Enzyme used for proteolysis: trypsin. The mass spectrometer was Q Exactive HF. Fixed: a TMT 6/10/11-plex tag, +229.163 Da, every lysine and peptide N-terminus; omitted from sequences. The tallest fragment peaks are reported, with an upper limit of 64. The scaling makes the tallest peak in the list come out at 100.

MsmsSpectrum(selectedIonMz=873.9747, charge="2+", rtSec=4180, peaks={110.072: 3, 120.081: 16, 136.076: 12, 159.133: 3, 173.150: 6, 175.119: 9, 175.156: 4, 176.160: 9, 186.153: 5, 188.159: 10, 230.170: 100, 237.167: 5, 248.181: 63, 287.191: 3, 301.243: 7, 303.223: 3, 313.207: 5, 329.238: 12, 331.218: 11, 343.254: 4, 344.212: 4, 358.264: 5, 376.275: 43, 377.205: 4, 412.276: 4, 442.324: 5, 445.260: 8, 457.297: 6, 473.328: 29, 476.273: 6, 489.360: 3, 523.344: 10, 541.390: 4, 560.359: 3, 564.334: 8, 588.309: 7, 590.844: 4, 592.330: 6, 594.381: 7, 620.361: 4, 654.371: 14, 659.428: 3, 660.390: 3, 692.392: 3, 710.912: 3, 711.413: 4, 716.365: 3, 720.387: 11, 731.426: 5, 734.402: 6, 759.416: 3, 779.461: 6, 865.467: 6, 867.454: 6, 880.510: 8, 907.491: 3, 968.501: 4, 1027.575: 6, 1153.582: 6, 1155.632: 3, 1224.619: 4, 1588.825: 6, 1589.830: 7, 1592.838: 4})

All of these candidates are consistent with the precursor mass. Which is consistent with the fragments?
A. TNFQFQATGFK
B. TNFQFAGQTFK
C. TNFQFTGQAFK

Answer: C (TNFQFTGQAFK). Matches (b and y ions) = 11 for A, 11 for B and 15 for C.

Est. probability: 99%
Ion assignments: 230.170 (intact tag), 376.275 (y(1)), 120.081 (immonium F), 331.218 (b(1)), 720.387 (b(4)), 523.344 (y(2)), 564.334 (a(3)), 445.260 (b(2)), 880.510 (y(6)), 594.381 (y(3)), 592.330 (b(3)), 1027.575 (y(7)), 865.467 (precursor-NH3^2), 1153.582 (b(8)), 779.461 (y(5)), 867.454 (b(5)), 358.264 (y(1)-H2O), 968.501 (b(6)), 1224.619 (b(9)), 303.223 (a(1)), 1155.632 (y(8)), 692.392 (a(4))